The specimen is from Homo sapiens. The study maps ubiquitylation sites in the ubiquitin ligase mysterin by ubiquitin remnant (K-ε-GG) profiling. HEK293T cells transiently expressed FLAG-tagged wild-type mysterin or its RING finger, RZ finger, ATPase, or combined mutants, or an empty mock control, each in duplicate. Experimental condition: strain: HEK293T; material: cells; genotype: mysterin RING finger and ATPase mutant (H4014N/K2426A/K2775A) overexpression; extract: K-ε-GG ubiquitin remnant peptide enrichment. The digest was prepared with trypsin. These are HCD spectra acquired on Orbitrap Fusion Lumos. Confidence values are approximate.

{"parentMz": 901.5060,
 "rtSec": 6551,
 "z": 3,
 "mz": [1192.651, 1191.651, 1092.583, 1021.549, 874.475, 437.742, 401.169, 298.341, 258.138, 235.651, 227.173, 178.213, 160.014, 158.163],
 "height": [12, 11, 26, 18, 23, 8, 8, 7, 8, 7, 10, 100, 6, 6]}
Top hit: ILALEK[+114.0429]LGAVFNQVAFPLQYTPR
Reliability: tentative, 60%
Explained peaks: 227.17 b2, 437.74 y7^2, 874.48 y7, 1021.55 y8, 1092.58 y9, 1191.65 y10, 1192.65 y10 M+1